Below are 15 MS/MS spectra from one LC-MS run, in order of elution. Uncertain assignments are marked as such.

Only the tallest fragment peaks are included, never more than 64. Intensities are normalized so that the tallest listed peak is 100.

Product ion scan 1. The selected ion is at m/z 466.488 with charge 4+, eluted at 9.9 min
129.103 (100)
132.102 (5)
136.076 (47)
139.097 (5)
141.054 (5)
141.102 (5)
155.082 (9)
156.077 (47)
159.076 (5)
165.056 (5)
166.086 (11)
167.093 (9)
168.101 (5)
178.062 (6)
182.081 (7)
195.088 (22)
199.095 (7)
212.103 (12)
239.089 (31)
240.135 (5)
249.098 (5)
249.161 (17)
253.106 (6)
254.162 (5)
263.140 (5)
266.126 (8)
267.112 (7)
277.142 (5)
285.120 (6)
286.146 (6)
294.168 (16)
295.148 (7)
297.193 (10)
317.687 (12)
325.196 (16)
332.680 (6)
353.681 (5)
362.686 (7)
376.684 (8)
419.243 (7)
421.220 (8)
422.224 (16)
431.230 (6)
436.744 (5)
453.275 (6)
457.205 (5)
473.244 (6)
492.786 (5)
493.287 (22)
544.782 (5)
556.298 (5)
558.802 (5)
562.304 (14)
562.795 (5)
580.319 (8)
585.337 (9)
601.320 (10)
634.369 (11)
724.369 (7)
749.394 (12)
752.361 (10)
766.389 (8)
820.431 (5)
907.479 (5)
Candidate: RHHTGYPGGLKTTTAEH [0.99]
Share of listed intensity explained: 28%
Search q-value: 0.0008
Observed mass: 1861.923 Da
Identified fragments:
136.08 → immonium Y
156.08 → y1
294.17 → b2
212.10 → internal-PGG
752.36 → b6
376.68 → b6++
267.11 → y2-H2O
295.15 → b5++
724.37 → a6
286.15 → b5-H2O++
431.23 → b3
285.12 → y2
556.30 → y11++
277.14 → b2-NH3
263.14 → y7+++
457.21 → y4

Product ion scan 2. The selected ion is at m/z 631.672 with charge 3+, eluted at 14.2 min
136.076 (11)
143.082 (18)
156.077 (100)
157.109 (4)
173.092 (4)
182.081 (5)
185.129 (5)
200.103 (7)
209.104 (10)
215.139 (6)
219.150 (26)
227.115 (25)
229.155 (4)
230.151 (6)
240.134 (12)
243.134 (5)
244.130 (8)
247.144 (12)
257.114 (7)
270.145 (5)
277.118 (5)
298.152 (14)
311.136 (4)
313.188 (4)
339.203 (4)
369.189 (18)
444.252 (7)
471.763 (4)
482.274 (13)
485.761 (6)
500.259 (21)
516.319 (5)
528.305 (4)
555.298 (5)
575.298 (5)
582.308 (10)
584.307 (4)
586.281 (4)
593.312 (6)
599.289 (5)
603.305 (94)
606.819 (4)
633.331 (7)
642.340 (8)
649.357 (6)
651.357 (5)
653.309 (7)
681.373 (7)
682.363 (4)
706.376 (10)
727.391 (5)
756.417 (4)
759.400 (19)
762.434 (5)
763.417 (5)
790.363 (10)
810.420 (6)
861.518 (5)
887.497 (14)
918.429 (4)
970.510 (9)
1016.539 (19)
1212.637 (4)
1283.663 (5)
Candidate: AATKQRNAELEAQLAAAH [0.99]
Share of listed intensity explained: 41%
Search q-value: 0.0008
Observed mass: 1891.994 Da
Identified fragments:
156.08 → y1
227.12 → y2
143.08 → b2
369.19 → y4
298.15 → y3
482.27 → y5
209.10 → y2-H2O
706.38 → b13++
970.51 → b9
642.34 → b12++
244.13 → b3
681.37 → y7
633.33 → b12-H2O++
485.76 → b9++
593.31 → y6-NH3
810.42 → y8
1283.66 → b12
313.19 → internal-AQL
1212.64 → b11
606.82 → b11++

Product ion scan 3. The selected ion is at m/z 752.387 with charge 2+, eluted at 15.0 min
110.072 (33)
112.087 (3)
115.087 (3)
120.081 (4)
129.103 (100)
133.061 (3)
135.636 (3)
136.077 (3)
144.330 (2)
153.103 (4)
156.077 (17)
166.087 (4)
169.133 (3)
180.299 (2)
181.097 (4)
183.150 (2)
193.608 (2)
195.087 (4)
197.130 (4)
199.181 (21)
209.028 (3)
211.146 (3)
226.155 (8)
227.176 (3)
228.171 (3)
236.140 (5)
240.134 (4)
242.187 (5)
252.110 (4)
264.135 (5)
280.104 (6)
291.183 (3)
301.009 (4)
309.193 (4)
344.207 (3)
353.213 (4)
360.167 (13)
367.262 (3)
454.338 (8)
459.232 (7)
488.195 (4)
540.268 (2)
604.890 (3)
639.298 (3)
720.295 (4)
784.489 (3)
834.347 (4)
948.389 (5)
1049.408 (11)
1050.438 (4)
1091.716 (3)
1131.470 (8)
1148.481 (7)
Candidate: LIKVTNNSSGEHGF via the M+1 peak [0.99]
Share of listed intensity explained: 33%
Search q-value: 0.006
Observed mass: 1502.759 Da (M+1 peak)
Identified fragments:
110.07 → immonium H
199.18 → a2
360.17 → y3
1049.41 → y10
454.34 → b4
1131.47 → y11-NH3
1148.48 → y11
948.39 → y9
120.08 → immonium F
834.35 → y8
166.09 → y1
720.30 → y7
227.18 → b2

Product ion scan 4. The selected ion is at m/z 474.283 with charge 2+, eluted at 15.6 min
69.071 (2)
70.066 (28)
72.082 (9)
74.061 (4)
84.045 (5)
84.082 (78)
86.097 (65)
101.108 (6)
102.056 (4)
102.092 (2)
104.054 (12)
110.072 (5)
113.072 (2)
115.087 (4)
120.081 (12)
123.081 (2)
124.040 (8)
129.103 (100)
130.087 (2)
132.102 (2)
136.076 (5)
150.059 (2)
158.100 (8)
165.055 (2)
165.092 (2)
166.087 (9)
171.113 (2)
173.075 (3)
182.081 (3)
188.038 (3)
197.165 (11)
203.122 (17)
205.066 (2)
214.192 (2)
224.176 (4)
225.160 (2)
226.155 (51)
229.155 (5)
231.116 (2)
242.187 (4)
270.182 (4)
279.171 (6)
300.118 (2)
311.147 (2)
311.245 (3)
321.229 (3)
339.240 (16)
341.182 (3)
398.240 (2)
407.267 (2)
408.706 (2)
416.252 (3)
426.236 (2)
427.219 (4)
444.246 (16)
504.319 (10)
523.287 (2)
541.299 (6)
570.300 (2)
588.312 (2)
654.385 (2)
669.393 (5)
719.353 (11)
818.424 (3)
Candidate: KISDPKIF [0.90]
Share of listed intensity explained: 48%
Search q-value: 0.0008
Observed mass: 946.551 Da
Identified fragments:
84.08 → immonium K-NH3
86.10 → immonium L/I
70.07 → immonium P
339.24 → internal-PKI
444.25 → b4
120.08 → immonium F
504.32 → y4
166.09 → y1
101.11 → a1
279.17 → y2
541.30 → b5
669.39 → b6
427.22 → b4-NH3
242.19 → b2
224.18 → b2-H2O
341.18 → internal-DPK
416.25 → a4
214.19 → a2
426.24 → b4-H2O
523.29 → b5-H2O
407.27 → y3
225.16 → b2-NH3
300.12 → internal-SDP

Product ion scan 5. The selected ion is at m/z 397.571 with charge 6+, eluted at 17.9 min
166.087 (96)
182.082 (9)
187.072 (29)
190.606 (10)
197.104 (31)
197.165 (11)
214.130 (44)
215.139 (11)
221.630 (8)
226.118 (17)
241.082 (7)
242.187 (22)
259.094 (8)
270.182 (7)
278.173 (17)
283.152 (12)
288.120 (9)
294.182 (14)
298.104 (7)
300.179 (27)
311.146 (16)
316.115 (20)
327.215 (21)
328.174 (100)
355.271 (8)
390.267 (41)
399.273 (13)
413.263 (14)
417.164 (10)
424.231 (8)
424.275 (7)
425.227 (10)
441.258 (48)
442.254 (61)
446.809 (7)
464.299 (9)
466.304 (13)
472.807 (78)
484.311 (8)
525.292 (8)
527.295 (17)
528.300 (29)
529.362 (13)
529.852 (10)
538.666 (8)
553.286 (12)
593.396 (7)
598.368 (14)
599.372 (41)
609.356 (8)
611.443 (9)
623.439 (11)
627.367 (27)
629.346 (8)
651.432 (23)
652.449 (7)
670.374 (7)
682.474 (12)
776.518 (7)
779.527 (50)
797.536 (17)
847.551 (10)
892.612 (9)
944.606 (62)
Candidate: IGRNPQTGEEIKIPAKRVVKF [0.90]
Share of listed intensity explained: 43%
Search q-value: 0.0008
Observed mass: 2379.382 Da
Identified fragments:
328.17 → internal-GRN
166.09 → y1
472.81 → y8++
944.61 → y8
441.26 → b4
651.43 → internal-PAKRVV
327.22 → b3
316.12 → internal-GEE
294.18 → y2
413.26 → a4
417.16 → internal-TGEE
847.55 → y7
425.23 → internal-GRNP
288.12 → internal-TGE
538.67 → y14+++
424.23 → b4-NH3
484.31 → internal-EIKI
355.27 → internal-IKI
776.52 → y6
298.10 → internal-GEE-H2O
593.40 → y10++

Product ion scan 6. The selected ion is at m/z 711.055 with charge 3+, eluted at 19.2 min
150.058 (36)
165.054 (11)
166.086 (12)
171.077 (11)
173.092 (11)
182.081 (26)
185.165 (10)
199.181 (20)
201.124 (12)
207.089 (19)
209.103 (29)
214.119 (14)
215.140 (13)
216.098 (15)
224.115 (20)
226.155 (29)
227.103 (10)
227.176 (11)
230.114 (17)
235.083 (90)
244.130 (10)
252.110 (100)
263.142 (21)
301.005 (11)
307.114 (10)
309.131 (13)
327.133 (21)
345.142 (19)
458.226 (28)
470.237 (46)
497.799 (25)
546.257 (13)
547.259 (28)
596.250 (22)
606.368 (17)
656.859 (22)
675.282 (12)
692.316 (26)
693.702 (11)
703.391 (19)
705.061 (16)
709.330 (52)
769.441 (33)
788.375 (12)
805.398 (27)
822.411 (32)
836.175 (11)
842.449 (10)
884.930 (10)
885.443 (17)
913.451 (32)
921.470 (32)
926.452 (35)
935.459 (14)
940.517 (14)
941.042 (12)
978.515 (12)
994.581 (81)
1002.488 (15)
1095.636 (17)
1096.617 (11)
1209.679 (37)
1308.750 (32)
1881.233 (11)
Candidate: NHGDTALIVNTPKYGRKVF via the M+1 peak [0.99]
Share of listed intensity explained: 52%
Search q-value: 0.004
Observed mass: 2130.143 Da (M+1 peak)
Identified fragments:
252.11 → b2
235.08 → b2-NH3
994.58 → y8
709.33 → b7
1209.68 → y10
769.44 → y6
921.47 → b9
822.41 → b8
1308.75 → y11
226.16 → internal-PK
805.40 → b8-NH3
497.80 → y8++
596.25 → b6
224.12 → a2
199.18 → internal-LI-CO
345.14 → internal-GDTA
606.37 → y5
1095.64 → y9
216.10 → internal-NT
214.12 → internal-VN
309.13 → b3
166.09 → y1
227.18 → internal-LI
173.09 → internal-TA

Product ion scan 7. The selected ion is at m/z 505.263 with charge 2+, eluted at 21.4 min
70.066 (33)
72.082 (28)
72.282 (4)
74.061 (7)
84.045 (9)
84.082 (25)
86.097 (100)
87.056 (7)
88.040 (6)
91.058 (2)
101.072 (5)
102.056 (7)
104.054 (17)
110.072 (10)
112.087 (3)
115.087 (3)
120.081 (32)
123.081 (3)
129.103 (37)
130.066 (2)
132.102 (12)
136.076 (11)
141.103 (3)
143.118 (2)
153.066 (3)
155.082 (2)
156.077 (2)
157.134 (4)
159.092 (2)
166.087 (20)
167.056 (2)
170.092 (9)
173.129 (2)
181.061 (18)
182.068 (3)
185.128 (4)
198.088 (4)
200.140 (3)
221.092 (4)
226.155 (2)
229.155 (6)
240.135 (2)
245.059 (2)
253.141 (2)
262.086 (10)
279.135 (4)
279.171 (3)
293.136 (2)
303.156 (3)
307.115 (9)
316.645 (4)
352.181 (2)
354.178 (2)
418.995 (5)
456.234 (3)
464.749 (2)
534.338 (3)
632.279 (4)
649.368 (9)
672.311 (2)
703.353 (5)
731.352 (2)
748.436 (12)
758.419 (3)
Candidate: NM(+15.99)VDRVLF [0.99]
Share of listed intensity explained: 49%
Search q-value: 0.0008
Observed mass: 1008.511 Da
Identified fragments:
86.10 → immonium L/I
120.08 → immonium F
72.08 → immonium V
166.09 → y1
104.05 → immonium M
748.44 → y6
262.09 → b2
649.37 → y5
87.06 → a1
88.04 → immonium D
703.35 → a6
198.09 → b2-CH4SO
632.28 → b5
316.65 → b5++
279.17 → y2
112.09 → immonium R-NH3
534.34 → y4
245.06 → b2-NH3
731.35 → b6

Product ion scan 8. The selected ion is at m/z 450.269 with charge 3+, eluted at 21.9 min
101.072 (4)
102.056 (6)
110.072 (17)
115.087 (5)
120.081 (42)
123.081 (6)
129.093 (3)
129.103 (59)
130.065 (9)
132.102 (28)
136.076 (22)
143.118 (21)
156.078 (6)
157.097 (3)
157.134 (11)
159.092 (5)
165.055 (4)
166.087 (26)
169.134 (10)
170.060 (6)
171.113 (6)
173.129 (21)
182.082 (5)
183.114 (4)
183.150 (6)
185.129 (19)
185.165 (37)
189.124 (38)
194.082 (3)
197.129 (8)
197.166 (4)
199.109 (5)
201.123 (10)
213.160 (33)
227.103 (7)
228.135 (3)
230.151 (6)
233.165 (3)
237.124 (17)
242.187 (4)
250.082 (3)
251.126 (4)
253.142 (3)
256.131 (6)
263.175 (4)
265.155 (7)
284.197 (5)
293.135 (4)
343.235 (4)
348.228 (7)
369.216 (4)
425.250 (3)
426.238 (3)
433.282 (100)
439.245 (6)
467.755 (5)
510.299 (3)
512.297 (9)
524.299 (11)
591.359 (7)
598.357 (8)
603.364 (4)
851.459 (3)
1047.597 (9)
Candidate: KHRAGMPVLGILG [0.75]
Observed mass: 1347.785 Da
Identified fragments:
189.12 → y2
110.07 → immonium H
524.30 → b10++
1047.60 → b10
171.11 → y2-H2O
439.25 → b8++
284.20 → y3-H2O

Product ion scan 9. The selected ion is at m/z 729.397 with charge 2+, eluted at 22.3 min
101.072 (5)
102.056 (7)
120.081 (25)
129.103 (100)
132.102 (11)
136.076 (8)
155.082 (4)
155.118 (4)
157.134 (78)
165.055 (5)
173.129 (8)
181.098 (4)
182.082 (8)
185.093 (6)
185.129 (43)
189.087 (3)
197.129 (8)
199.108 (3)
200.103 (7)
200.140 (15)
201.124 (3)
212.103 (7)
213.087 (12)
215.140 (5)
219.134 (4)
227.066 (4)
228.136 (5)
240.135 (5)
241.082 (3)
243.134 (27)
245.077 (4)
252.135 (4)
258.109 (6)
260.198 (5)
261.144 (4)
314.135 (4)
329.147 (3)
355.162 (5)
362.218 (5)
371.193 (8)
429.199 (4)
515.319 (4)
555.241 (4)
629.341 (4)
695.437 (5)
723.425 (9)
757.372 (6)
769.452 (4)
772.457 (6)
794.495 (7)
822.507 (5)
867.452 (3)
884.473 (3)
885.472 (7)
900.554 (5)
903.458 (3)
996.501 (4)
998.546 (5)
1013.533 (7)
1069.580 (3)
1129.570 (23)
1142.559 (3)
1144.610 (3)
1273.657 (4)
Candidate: ALEDEKAKLAQEL [0.99]
Share of listed intensity explained: 38%
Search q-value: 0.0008
Observed mass: 1456.779 Da
Identified fragments:
157.13 → a2
185.13 → b2
243.13 → y2-H2O
132.10 → y1
371.19 → y3-H2O
102.06 → immonium E
885.47 → b8
772.46 → y7
757.37 → b7
101.07 → immonium Q
998.55 → b9
900.55 → y8
429.20 → b4
261.14 → y2
1273.66 → y11
867.45 → b8-H2O
1069.58 → b10
1144.61 → y10
329.15 → internal-AQE

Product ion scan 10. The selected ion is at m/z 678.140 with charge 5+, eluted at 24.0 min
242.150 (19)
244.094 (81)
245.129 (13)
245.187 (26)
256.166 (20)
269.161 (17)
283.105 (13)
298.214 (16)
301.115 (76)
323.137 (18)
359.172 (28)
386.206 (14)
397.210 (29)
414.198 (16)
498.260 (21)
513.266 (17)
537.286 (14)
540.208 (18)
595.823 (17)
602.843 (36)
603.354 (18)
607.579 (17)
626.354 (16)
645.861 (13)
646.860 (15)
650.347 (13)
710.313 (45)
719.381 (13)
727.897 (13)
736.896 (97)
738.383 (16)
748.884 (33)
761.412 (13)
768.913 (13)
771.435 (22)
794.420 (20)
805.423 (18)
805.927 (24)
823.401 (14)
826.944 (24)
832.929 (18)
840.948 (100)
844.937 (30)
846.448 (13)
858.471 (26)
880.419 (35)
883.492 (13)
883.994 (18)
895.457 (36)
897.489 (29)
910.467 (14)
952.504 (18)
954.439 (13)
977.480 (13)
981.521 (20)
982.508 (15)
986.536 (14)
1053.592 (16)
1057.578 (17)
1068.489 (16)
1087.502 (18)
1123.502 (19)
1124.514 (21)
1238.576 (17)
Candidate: SGAGIAVHTGEDPFN(+0.98)ITTDPNVHGKEIKTKSY via the M+2 peak [0.30]; else SGAGIAVHTGEDPFNITTDPN(+0.98)VHGKEIKTKSY via the M+2 peak [0.25]
Observed mass: 3385.664 Da (M+2 peak)
Identified fragments (top candidate):
397.21 → y3
498.26 → y4
794.42 → b9
626.35 → y5
1053.59 → y9
386.21 → b5

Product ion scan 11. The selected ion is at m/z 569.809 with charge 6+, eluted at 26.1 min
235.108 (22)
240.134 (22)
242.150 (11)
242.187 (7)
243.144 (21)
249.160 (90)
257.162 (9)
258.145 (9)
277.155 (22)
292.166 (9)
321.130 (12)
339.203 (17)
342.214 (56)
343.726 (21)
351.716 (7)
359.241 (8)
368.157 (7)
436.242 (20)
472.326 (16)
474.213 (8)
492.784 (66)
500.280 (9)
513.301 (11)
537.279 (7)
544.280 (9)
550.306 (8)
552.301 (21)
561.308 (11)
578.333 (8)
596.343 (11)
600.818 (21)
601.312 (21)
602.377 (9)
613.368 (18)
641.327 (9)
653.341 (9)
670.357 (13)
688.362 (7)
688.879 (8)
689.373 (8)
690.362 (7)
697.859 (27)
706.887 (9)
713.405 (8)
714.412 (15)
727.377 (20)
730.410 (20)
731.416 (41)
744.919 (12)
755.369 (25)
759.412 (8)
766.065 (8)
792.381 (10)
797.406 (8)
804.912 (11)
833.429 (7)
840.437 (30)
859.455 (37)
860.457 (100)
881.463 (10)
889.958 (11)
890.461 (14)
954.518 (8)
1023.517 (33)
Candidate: KQVGSILKDFPEYKVAVDGHTDNRPIRSEL via the M+2 peak [0.90]
Share of listed intensity explained: 30%
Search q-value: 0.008
Observed mass: 3412.810 Da (M+2 peak)
Identified fragments:
492.78 → y8++
840.44 → y15++
697.86 → y12++
755.37 → y13++
240.13 → b2-NH3
600.82 → y10++
613.37 → b6
339.20 → b3-NH3
714.41 → y6
890.46 → y16++ isotope
804.91 → y14++
889.96 → y16++
596.34 → b6-NH3
881.46 → y16-NH3++
500.28 → b5
258.15 → internal-GSI
257.16 → b2
550.31 → y9++
578.33 → b15+++
766.07 → y20+++

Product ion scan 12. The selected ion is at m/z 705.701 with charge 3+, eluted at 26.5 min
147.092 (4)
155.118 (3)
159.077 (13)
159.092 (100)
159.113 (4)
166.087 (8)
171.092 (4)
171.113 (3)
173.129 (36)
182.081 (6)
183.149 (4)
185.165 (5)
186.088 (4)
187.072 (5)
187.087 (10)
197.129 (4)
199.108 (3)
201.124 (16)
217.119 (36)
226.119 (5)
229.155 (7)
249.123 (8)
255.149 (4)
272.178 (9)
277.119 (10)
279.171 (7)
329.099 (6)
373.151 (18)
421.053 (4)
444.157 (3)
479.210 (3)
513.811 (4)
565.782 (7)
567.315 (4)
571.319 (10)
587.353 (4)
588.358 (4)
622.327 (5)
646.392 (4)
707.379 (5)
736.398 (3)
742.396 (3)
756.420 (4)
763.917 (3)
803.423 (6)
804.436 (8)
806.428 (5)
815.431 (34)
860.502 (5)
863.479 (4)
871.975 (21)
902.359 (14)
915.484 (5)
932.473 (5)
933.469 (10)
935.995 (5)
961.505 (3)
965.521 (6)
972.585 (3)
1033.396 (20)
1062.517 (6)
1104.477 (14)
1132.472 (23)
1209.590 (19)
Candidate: DAWIGTSKDDRVRDLGIPT [0.90]
Share of listed intensity explained: 41%
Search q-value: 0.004
Observed mass: 2114.081 Da
Identified fragments:
159.09 → immonium W
217.12 → y2
815.43 → y15++
871.98 → y16++
373.15 → b3
159.08 → a2
571.32 → y10++
806.43 → y15-H2O++
187.07 → b2
513.81 → y9++
171.11 → internal-IG
199.11 → y2-H2O
736.40 → y13++

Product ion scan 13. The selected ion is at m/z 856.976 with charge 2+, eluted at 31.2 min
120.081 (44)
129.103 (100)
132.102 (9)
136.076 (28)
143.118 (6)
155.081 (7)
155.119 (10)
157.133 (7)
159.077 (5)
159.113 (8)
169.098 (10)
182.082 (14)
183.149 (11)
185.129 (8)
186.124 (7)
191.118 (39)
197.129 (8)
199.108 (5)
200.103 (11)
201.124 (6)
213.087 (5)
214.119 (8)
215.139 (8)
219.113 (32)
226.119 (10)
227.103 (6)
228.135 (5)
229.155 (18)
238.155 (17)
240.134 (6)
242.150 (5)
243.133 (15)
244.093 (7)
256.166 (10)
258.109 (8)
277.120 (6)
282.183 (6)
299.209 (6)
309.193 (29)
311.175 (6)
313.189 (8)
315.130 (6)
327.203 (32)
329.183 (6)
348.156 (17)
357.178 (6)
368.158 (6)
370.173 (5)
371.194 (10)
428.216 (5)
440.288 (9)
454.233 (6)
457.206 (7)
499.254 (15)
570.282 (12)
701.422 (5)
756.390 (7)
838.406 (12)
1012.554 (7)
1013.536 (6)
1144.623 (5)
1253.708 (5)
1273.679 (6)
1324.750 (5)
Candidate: (+27.99)-VKALEDEKAKLAQEL [0.80]
Observed mass: 1711.937 Da
Identified fragments:
327.20 → b3
309.19 → b3-H2O
238.16 → b2-H2O
243.13 → y2-H2O
371.19 → y3-H2O
256.17 → b2
440.29 → b4
132.10 → y1
313.19 → internal-LAQ
299.21 → a3
329.18 → internal-EKA
311.18 → internal-EKA-H2O
701.42 → y6
1144.62 → y10
1253.71 → b11
1324.75 → b12

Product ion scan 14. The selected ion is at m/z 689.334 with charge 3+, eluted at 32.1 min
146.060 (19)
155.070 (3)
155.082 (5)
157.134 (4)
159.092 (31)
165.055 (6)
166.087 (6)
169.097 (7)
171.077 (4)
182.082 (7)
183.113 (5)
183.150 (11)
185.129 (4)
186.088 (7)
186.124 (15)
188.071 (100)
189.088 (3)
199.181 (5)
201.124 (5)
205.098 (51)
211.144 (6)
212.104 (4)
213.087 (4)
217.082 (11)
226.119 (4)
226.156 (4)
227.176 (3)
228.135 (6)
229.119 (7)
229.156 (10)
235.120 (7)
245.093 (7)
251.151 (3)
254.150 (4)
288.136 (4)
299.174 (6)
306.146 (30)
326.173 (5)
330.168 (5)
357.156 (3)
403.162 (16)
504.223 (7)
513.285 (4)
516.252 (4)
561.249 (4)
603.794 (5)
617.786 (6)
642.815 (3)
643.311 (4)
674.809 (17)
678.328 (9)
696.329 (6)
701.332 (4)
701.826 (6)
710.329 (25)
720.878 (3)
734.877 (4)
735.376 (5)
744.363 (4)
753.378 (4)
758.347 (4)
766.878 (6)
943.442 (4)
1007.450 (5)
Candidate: GKMGNTRM(+15.99)N(+0.98)GGINALLDTW [0.70]; else GKM(+15.99)GNTRMN(+0.98)GGINALLDTW [0.20]; else GKM(+15.99)GN(+0.98)TRMNGGINALLDTW [0.05]
These differ only in where the modification sits.
Observed mass: 2064.980 Da
Identified fragments (top candidate):
205.10 → y1
159.09 → immonium W
306.15 → y2
710.33 → b14++
674.81 → b13++
403.16 → y3-H2O
186.12 → b2
217.08 → internal-DT
229.12 → internal-LD
186.09 → internal-NA
504.22 → b9++
169.10 → b2-NH3
766.88 → b15++
299.17 → internal-INA
228.14 → internal-IN
617.79 → b12++
701.83 → b14-NH3++
201.12 → internal-LD-CO
199.18 → internal-LL-CO
1007.45 → b9
330.17 → internal-LDT
157.13 → internal-AL-CO
758.35 → b15-NH3++
561.25 → b11++
288.14 → y2-H2O
701.33 → b14-H2O++
516.25 → y4-H2O
943.44 → b9-CH4SO
185.13 → internal-AL
227.18 → internal-LL
357.16 → b4-NH3
189.09 → internal-DT-CO

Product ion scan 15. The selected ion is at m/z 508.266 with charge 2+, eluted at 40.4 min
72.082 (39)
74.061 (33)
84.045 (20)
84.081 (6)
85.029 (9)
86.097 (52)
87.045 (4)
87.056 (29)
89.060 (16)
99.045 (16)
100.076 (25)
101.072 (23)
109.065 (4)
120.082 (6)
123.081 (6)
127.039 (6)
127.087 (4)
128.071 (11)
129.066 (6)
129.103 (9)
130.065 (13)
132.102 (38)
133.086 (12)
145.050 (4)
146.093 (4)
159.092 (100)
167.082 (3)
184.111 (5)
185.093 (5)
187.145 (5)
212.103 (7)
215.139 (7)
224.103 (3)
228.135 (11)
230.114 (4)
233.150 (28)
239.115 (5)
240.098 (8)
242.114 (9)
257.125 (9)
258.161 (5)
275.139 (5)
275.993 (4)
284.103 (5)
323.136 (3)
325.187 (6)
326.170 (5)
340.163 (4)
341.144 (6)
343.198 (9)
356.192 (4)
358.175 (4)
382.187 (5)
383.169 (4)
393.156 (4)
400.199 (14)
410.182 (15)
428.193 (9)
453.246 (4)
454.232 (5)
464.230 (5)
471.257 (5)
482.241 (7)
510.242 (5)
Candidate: (+27.99)-VNWVQQTL [0.85]
Share of listed intensity explained: 69%
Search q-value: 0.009
Observed mass: 1014.517 Da
Identified fragments:
159.09 → immonium W
86.10 → immonium L/I
72.08 → immonium V
132.10 → y1
74.06 → immonium T
87.06 → immonium N
233.15 → y2
100.08 → a1
101.07 → immonium Q
84.05 → immonium Q-NH3
410.18 → b3-H2O
400.20 → a3
128.07 → b1
228.14 → internal-VQ
242.11 → b2
428.19 → b3
257.13 → internal-QQ
343.20 → y3-H2O
215.14 → y2-H2O
212.10 → internal-QT-H2O
471.26 → y4-H2O
356.19 → internal-VQQ
340.16 → internal-QQT-H2O
358.18 → internal-QQT
230.11 → internal-QT
224.10 → b2-H2O

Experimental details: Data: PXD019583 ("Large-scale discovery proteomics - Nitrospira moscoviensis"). Species sampled: Nitrospira moscoviensis. Experimental condition: strain: M-1; genome: NZ_CP011801.1; material: cells; medium: NOB mineral salts medium with nitrite; setting: membrane bioreactor, steady state; extract: membrane protein fraction (DDM solubilised). Peptides were produced with chymotrypsin as the protease. Acquisition was done on Q Exactive.